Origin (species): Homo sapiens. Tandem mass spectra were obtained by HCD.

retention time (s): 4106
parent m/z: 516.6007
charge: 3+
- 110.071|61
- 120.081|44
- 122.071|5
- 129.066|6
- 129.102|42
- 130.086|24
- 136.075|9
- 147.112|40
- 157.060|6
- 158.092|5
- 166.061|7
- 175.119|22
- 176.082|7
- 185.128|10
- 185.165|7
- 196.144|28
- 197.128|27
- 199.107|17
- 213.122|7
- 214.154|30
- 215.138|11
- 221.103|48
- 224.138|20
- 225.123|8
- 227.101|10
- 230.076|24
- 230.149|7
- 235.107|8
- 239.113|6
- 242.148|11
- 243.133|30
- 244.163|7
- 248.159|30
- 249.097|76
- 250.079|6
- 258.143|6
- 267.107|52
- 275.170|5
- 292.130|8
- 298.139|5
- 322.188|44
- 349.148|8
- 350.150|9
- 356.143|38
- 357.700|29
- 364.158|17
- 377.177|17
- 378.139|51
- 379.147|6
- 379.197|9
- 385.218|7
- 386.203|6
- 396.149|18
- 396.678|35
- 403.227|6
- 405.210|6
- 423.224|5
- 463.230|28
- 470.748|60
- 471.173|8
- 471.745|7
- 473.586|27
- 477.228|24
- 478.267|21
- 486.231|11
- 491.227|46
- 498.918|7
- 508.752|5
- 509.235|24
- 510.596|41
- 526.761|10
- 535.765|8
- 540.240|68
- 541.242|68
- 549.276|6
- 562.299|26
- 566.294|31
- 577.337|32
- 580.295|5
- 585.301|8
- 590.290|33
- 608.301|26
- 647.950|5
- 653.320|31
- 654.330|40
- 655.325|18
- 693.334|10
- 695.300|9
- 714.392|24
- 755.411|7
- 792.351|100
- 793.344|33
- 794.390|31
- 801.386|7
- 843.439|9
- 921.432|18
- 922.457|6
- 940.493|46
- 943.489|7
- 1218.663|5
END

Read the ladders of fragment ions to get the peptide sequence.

The precursor appears at m/z 516.6007 with charge 3+; its neutral mass is 1546.780 Da.

Series: y; read from: C-terminus; start: water plus a proton (19.018):
y1 147.112: +128.094 = K
y2 248.159: +101.047 = T
y3 379.197: +131.038 = M
y4 478.267: +99.070 = V
y5 577.337: +99.070 = V
y6 714.392: +137.055 = H
y7 843.439: +129.047 = E
y8 940.493: +97.054 = P
From the last y ion to the whole peptide (MH+): 607.29 = a stretch of undetermined residues

b-ion ladder, read starting at the N-terminus, from a single proton (1.007):
b2 267.107: +266.100 = a gap (could be E + H, in either order)
b3 396.149: +129.042 = E
b4 509.235: +113.086 = L/I
b5 608.301: +99.066 = V

Reading, N- to C-terminus: [266.100]ELVPEHVVMTK (unresolved stretches are given as masses). L stands for leucine or isoleucine, which have the same mass.

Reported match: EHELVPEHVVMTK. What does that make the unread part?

- EH: calculated 266.102, observed 266.100
Peptide mass: 1546.781 Da (calculated).

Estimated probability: 0.99
Peak annotations:
- 110.07: imm. H
- 129.10: y(1)-H2O+
- 130.09: y(1)-NH3+
- 147.11: y(1)+
- 230.15: y(2)-H2O+
- 239.11: a(2)+
- 248.16: y(2)+
- 249.10: b(2)-H2O+
- 267.11: b(2)+
- 357.70: y(6)++
- 364.16: internal PEH
- 378.14: b(3)-H2O+
- 379.20: y(3)+
- 396.15: b(3)+
- 463.23: internal VPEH
- 470.75: y(8)++
- 473.59: y(12)+++
- 477.23: b(8)-H2O++
- 478.27: y(4)+
- 486.23: b(8)++
- 491.23: b(4)-H2O+
- 509.24: b(4)+
- 510.60: precursor-H2O+++
- 526.76: b(9)-H2O++
- 535.77: b(9)++
- 562.30: internal PEHVV
- 577.34: y(5)+
- 585.30: b(10)++
- 590.29: b(5)-H2O+
- 608.30: b(5)+
- 693.33: internal PEHVVM
- 714.39: y(6)+
- 843.44: y(7)+
- 940.49: y(8)+